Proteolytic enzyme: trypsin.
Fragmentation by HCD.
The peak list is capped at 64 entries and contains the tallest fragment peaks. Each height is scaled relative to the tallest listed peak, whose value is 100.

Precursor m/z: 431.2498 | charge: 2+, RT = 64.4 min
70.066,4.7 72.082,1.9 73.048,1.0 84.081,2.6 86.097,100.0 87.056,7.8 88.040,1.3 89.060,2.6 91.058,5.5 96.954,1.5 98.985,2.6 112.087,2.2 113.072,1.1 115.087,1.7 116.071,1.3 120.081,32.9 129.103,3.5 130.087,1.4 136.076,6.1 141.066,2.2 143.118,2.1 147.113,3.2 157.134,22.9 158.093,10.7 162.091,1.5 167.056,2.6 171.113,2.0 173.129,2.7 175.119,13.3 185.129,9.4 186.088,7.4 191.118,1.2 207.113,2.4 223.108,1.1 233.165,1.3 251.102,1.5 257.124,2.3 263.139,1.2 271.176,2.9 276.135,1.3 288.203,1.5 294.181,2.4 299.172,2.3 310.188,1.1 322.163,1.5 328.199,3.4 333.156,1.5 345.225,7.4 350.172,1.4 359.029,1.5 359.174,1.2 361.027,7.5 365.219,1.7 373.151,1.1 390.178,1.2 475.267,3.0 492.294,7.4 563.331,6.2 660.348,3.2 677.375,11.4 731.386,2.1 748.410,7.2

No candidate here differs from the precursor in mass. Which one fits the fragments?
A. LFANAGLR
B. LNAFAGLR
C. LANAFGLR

Answer: C, LANAFGLR. The number of matched b and y ions is 4 for A, 6 for B and 9 for C.

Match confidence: 0.99
Identified fragments: immonium L/I (86.10) | immonium N (87.06) | immonium R-NH3 (112.09) | immonium F (120.08) | internal GL-CO (143.12) | a2 (157.13) | y1-NH3 (158.09) | internal GL (171.11) | y1 (175.12) | b2 (185.13) | internal AN (186.09) | internal ANA (257.12) | a3 (271.18) | internal AFG (276.14) | y2 (288.20) | b3 (299.17) | y3-NH3 (328.20) | internal NAF (333.16) | y3 (345.23) | internal NAFG (390.18) | y4-NH3 (475.27) | y4 (492.29) | y5 (563.33) | y6-NH3 (660.35) | y6 (677.38) | y7-NH3 (731.39) | y7 (748.41)